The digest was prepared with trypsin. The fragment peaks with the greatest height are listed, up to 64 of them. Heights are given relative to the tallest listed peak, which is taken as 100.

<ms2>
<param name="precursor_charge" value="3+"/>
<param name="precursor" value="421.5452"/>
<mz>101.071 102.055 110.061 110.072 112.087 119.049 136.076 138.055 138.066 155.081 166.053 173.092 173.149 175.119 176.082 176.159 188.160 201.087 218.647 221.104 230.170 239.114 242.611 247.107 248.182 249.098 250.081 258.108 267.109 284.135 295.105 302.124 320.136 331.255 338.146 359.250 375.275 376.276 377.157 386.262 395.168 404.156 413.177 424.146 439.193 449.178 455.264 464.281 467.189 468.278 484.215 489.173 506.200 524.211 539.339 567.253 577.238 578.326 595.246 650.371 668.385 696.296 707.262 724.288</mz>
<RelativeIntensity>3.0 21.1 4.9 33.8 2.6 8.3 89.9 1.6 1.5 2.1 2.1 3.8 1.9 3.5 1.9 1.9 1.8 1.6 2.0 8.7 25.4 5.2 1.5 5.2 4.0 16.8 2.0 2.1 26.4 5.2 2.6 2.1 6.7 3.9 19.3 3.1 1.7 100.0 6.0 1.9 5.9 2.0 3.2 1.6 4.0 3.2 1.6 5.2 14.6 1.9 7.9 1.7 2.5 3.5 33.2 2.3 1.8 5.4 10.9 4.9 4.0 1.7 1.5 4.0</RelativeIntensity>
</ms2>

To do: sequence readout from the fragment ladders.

The 3+ precursor ion, m/z 421.5452, has neutral mass 1261.614 Da.

Beginning at water plus a proton (19.018), read the y ions from the C-terminus:
y1 376.276: +357.258 = K(+229.16)
y2 539.339: +163.063 = Y
y3 668.385: +129.046 = E
End of the y ladder to MH+: 594.24 = a gap (residues unknown)

b ladder, read from the N-terminal end, beginning with a proton (1.007):
b2 201.087: +200.080 = a gap that could be A + E
b3 338.146: +137.059 = H
b4 467.189: +129.043 = E
b5 595.246: +128.057 = Q
b6 724.288: +129.042 = E
Remainder from the last b ion to MH+ minus water: 520.32 = a gap that could be K(+229.16) + Y

Result: [gap 200.080]HEQEYK(tmt), incomplete where a mass is shown.

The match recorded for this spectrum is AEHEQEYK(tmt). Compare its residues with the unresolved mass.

- AE: calculated 200.080, observed 200.080
Calculated mass 1261.614 Da; observed 1261.614 Da.

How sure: very high
Assignments: 376.28 -> y1; 539.34 -> y2; 668.39 -> y3; 201.09 -> b2; 338.15 -> b3; 467.19 -> b4; 595.25 -> b5; 724.29 -> b6; 359.25 -> y1-NH3; 650.37 -> y3-H2O; 320.14 -> b3-H2O; 449.18 -> b4-H2O; 577.24 -> b5-H2O; 707.26 -> b6-NH3; 173.09 -> a2; 439.19 -> a4; 567.25 -> a5; 696.30 -> a6; 239.11 -> int. EH-CO; 249.10 -> int. EH-H2O; 258.11 -> int. EQ; 267.11 -> int. EH; 377.16 -> int. HEQ-H2O; 395.17 -> int. HEQ; 524.21 -> int. EHEQ; 101.07 -> Imm-Q; 102.06 -> Imm-E; 110.07 -> Imm-H; 136.08 -> Imm-Y; 230.17 -> tag ion